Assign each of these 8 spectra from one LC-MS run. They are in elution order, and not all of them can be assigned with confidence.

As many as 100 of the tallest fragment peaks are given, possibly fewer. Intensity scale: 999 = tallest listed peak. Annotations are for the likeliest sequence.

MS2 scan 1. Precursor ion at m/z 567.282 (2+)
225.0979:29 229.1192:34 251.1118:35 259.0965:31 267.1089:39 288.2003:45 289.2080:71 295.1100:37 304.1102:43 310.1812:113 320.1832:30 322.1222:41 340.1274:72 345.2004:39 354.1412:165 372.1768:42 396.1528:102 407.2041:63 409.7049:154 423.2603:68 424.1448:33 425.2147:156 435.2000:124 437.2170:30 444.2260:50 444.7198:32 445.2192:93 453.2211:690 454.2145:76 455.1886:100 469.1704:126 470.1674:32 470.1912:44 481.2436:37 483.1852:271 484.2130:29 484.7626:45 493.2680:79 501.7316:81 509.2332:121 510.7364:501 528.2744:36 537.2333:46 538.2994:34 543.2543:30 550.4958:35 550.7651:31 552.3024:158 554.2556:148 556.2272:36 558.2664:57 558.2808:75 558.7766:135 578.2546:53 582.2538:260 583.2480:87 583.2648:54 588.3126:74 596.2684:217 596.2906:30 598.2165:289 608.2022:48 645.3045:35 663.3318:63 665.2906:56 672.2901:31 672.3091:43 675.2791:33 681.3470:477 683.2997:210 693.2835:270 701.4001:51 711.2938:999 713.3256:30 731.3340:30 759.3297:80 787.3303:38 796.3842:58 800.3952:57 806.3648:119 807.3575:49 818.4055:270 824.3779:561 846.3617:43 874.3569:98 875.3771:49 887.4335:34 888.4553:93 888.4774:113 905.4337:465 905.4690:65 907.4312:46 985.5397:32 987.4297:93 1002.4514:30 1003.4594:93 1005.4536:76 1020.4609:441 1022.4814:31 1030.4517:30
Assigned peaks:
225.10,int SH
229.12,b2
267.11,int HE
310.18,y2
340.13,int DSH
354.14,int SHE
372.18,int EEL
396.15,int HEE
409.70,y6^2
423.26,y3
435.20,b4-H2O
453.22,y7^2
469.17,int DSHE
483.19,int SHEE
501.73,y8-H2O^2
509.23,int HEEL
510.74,y8^2
552.30,y4
554.26,a5
558.27,precursor-H2O^2
582.25,b5
663.33,y5-H2O
681.35,y5
683.30,a6
693.28,b6-H2O
711.29,b6
796.38,a7
800.40,y6-H2O
806.36,b7-H2O
818.41,y6
824.38,b7
887.43,y7-H2O
905.43,y7
987.43,b8
1002.45,y8-H2O
1020.46,y8
Matches: {"LDSHEELYK": "99%"}
Molecular formula: C50H76N12O18
Calculated monoisotopic mass: 1132.5401 Da
Bonds covered: 8 of 8
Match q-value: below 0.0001
Order taken from the database: none

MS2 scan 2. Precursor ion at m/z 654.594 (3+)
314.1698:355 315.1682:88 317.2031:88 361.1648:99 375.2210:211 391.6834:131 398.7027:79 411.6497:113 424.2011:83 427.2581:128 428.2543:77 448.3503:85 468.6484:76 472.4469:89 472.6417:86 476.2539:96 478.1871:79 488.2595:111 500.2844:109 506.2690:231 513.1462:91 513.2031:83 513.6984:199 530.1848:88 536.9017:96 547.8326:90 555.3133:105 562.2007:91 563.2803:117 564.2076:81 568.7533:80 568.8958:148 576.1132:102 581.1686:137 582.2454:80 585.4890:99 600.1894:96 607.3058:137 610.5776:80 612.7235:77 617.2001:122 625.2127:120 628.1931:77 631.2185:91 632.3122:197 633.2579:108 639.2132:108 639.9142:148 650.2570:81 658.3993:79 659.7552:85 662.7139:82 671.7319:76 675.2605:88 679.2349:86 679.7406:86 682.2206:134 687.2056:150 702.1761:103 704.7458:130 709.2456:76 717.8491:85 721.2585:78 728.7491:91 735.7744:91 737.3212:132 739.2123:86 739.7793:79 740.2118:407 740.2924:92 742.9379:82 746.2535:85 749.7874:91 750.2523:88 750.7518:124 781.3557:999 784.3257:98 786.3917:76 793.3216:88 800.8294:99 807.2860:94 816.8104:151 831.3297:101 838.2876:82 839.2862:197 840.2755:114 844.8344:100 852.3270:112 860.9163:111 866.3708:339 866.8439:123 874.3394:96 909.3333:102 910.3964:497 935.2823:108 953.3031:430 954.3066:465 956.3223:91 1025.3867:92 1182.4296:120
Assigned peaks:
314.17,b3
375.22,y3
427.26,b4
488.26,y4-H2O
506.27,y4
555.31,b5
607.31,y5
781.36,y6
838.29,b7
874.34,y14^2
910.40,y7
935.28,b8-H2O
953.30,b8
954.31,b8 iso1
Matches: {"DVVIQDDDVEC(pam)TMVEK with an iron(III) ion in place of three protons (+52.911 Da); the site is not settled": "90%"}

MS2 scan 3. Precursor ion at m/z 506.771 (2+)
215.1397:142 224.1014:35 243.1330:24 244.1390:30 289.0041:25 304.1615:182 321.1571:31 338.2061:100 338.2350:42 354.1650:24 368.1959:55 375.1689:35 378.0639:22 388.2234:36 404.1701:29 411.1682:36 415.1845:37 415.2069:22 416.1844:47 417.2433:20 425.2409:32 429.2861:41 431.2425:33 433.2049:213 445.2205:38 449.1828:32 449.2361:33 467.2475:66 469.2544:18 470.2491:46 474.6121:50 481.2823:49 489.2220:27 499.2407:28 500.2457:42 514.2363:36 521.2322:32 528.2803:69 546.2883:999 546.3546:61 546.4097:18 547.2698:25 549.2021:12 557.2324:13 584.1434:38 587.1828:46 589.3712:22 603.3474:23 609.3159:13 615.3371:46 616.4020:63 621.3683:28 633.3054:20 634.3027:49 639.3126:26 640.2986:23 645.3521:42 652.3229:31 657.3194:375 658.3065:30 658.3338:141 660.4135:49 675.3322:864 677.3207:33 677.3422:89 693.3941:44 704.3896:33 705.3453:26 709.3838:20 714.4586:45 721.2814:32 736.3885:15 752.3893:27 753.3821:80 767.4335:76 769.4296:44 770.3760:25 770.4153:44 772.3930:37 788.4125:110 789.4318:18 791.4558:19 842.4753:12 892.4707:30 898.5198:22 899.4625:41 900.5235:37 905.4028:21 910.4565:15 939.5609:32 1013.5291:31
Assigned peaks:
215.14,a2
243.13,b2
304.16,y2
338.21,b3-H2O
354.17,int EIE(-h2o)
417.24,y3
449.24,b4-H2O
467.25,b4
528.28,y4-H2O
546.29,y4
639.31,y5-H2O
640.30,y5-NH3
657.32,y5
709.38,b6
752.39,y6-H2O
753.38,y6-NH3
770.42,y6
899.46,y7
Matches: {"LEIE(-h2o)EIER": "70%", "LE(-h2o)IEEIER": "15%"}

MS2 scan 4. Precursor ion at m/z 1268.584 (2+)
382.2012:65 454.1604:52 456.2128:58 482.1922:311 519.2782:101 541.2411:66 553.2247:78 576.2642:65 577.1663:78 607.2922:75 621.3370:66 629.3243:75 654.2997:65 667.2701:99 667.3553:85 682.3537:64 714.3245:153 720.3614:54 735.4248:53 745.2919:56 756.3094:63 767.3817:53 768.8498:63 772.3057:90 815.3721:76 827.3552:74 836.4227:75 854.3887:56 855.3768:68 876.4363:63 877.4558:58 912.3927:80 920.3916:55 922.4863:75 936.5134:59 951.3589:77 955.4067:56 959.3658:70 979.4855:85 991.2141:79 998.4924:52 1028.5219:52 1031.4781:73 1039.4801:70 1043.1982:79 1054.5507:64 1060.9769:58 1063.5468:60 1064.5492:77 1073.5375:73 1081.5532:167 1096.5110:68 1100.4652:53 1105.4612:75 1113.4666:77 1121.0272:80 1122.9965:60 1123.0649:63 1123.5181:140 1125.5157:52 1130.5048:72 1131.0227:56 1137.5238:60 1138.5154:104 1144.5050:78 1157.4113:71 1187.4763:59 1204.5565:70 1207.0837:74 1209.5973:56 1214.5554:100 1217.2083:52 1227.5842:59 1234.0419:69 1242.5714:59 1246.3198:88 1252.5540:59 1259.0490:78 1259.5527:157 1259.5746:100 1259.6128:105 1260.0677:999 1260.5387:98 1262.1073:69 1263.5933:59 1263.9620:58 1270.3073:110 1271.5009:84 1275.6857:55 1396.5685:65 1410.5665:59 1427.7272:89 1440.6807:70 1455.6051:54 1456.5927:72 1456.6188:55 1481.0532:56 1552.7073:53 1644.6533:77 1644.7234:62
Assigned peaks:
519.28,b4
654.30,y6
855.38,y9
876.44,b7-NH3
912.39,y10
1063.55,b9-H2O
1064.55,b9-H2O iso1
1081.55,b9
1100.47,y12
1130.50,y24^2
1187.48,y13
1259.57,precursor-H2O^2
1260.07,precursor-NH3^2
1455.61,y17
1456.62,y17 iso1
Matches: {"YIELFLNSTPGGGSGMGGSGMGGYGR(me)": "35%"}

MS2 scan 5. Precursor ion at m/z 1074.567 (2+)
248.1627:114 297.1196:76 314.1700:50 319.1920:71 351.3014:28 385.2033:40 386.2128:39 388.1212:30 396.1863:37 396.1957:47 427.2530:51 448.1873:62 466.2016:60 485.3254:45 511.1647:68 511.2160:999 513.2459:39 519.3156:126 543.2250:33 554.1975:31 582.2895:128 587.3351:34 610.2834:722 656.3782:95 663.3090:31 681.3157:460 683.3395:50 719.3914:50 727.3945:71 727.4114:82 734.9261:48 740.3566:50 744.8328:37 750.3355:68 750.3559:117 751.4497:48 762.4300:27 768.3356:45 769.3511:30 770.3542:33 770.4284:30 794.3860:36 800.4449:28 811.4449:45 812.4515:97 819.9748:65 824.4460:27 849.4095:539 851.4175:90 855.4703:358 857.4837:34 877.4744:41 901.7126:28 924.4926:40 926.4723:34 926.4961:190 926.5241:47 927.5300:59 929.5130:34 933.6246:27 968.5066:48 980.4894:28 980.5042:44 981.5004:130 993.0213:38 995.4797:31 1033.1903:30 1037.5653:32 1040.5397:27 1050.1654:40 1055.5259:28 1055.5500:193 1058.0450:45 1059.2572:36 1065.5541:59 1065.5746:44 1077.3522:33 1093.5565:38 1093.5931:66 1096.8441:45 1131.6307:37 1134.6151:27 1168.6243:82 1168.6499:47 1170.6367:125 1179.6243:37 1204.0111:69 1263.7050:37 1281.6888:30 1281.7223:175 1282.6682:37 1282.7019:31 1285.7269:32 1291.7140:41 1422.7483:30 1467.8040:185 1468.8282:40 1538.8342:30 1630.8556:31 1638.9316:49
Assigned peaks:
248.16,y2
297.12,b3
314.17,int VDV
319.19,y3
396.19,b4
427.25,int LLEA
511.22,b5
519.32,y5
582.29,a6
610.28,b6
656.38,y6
663.31,b7-H2O
681.32,b7
727.41,y7
750.34,b8-H2O
849.41,b9-H2O
855.47,y9
926.50,y10
926.52,y19^2
980.50,b10
993.02,b21-NH3^2
1055.55,y11
1065.55,precursor-H2O^2
1093.59,b11
1168.62,y12
1263.71,y13-H2O
1281.72,y13
1467.80,y15
1538.83,y16
Matches: {"(pyro)-EGQVDVASVLLEAGAAHSLATK": "75%"}

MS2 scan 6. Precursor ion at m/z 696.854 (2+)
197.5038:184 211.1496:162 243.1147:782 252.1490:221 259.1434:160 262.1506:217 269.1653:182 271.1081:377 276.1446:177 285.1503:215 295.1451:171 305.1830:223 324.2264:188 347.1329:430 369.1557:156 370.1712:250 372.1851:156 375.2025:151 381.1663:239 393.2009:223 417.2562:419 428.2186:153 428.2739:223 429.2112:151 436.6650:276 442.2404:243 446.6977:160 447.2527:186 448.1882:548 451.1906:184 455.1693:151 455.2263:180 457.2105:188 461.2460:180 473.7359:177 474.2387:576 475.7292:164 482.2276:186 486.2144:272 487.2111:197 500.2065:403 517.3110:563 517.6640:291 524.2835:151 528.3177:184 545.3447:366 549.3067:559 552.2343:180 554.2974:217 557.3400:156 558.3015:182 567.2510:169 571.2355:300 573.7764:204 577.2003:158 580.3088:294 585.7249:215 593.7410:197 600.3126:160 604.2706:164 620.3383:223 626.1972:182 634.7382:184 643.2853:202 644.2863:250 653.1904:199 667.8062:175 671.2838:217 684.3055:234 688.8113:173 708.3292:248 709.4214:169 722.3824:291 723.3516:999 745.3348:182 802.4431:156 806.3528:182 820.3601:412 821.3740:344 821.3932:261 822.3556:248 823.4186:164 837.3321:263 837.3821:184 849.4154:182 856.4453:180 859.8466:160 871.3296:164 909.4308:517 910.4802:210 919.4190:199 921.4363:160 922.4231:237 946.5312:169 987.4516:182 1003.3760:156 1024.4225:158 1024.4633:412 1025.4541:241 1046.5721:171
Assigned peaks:
347.13,y3
417.26,b4
448.19,y4
820.36,y8
919.42,y9
1046.57,b11
Matches: {"GVLFGVPGAFTPGC(pam)": "55%"}

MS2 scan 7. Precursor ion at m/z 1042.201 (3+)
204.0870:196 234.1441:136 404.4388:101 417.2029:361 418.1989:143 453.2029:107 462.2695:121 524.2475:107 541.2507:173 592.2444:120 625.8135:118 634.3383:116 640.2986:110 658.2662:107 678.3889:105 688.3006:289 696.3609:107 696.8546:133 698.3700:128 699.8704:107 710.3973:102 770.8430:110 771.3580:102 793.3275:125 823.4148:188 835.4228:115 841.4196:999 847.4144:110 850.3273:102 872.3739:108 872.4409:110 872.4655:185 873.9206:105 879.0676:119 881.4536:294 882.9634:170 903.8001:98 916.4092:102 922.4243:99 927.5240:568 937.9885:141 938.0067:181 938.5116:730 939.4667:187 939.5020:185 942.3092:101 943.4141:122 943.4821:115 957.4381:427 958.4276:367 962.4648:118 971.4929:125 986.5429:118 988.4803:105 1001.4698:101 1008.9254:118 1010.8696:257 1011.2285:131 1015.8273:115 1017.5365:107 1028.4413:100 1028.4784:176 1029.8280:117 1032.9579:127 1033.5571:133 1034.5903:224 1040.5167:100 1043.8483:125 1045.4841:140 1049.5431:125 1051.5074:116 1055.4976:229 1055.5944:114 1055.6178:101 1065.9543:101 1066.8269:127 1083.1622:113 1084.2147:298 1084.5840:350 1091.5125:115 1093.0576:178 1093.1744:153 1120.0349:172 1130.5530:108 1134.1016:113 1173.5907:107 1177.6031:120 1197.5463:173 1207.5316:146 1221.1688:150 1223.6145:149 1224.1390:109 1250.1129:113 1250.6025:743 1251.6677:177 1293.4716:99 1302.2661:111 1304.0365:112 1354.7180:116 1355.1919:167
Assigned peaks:
417.20,y4
541.25,int PATPC(pam)
688.30,y6
696.36,b14^2
823.41,b8-H2O
841.42,b8
872.47,b18-H2O^2
881.45,b18^2
938.01,b19^2
957.44,y9
986.54,b20^2
1084.58,b22^2
1250.60,y12
1354.72,b27^2
Matches: {"RLNDN(deam)GGLPPGEGLLGTVLPPVPATPC(pam)PTAE": "70%", "RLN(deam)DNGGLPPGEGLLGTVLPPVPATPC(pam)PTAE": "15%"}

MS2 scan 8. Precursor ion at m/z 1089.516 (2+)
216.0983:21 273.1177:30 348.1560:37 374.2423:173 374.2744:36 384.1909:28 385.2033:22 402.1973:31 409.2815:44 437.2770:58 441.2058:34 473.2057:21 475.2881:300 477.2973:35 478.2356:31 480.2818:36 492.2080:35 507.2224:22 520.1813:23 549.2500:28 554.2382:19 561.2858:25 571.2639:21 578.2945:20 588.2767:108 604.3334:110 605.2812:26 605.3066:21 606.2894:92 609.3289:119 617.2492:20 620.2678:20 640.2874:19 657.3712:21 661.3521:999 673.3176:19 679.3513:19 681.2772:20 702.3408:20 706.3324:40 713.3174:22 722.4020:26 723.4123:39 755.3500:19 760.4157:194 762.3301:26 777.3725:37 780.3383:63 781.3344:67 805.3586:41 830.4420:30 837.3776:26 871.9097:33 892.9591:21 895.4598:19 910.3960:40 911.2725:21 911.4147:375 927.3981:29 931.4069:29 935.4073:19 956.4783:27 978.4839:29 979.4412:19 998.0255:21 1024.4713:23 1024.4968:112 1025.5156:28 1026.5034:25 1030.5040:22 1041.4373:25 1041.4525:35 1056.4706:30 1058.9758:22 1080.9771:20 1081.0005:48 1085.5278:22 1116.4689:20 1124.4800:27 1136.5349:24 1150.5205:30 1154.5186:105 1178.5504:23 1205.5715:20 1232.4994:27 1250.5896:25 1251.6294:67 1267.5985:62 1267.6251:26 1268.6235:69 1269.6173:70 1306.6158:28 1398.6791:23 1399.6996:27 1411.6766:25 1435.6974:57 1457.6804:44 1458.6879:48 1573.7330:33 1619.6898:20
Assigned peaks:
216.10,int SQ
273.12,int SQG
374.24,y4
384.19,b4-H2O
402.20,b4
441.21,b5-H2O
475.29,y5
549.25,int C(pam)FNI
578.29,a6
588.28,b6-H2O
604.33,y6
606.29,b6
661.35,y7
760.42,y8
762.33,b7-H2O
780.34,b7
911.41,y9
927.40,b8
1024.50,y10
1041.45,b9
1081.00,precursor-NH3^2
1136.53,b10-H2O
1154.52,b10
1250.59,b11-NH3
1251.63,y12
1267.63,b11
1398.68,y13
Matches: {"SVSQGFC(pam)FNILC(triox)VGETGLGK": "90%"}
Molecular formula: C93H148N24O32S2
Calculated monoisotopic mass: 2177.0133 Da
Bonds covered: 12 of 19
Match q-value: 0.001
Order taken from the database: S1-Q4, G5-F6, G17-K20

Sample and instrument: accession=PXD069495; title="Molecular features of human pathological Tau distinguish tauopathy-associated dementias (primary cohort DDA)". Species of origin: Homo sapiens. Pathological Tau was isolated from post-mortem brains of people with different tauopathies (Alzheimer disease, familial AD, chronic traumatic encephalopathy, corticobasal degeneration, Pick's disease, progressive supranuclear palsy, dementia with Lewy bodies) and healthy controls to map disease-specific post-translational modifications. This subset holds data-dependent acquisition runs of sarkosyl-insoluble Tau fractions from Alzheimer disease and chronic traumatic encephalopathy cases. Experimental condition: material: cerebral cortex; clinical group: chronic traumatic encephalopathy; extract: sarkosyl-insoluble fraction. Enzyme used for proteolysis: trypsin. Data acquired on timsTOF Pro.